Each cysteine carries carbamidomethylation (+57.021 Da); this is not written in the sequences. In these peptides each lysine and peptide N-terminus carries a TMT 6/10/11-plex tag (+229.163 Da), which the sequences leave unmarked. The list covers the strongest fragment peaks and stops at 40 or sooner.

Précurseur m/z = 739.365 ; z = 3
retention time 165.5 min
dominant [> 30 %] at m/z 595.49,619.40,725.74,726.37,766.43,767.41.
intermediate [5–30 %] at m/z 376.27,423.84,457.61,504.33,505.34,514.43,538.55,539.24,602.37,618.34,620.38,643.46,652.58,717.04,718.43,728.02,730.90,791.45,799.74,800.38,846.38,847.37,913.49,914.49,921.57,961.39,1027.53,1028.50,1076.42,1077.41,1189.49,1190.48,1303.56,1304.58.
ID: DASDDLDDLNFFN[Deamidated]QK 80%; or DASDDLDDLNFFNQ[Deamidated]K 15%
Same sequence; the site is what is uncertain.
Protein match: Eukaryotic translation initiation factor 2 subunit 2 (EIF2S2, P20042)
Residues: 65-79
Observed mass: 2215.073 Da
Fragment assignments, taking the likeliest candidate: 376.27 is y_1; 423.84 is b_6^2+; 504.33 is y_2; 505.34 is y_2 iso1; 514.43 is y_6^2+; 595.49 is b_9^2+; 602.37 is y_3-17; 618.34 is b_4; 619.40 is y_3; 620.38 is y_3 iso1; 643.46 is b_10-18^2+; 652.58 is b_10^2+; 717.04 is b_11-18^2+; 725.74 is b_11^2+; 766.43 is y_4; 800.38 is y_11^2+; 846.38 is b_6; 847.37 is b_6 iso1; 913.49 is y_5; 961.39 is b_7; 1027.53 is y_6; 1076.42 is b_8; 1189.49 is b_9; 1303.56 is b_10

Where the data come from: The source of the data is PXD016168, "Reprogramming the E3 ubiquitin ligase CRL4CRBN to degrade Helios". This one is from Homo sapiens. The enzyme used for digestion was trypsin. Acquisition: CID on Orbitrap Fusion Lumos. The fragment scans are low resolution (about ±0.5 m/z).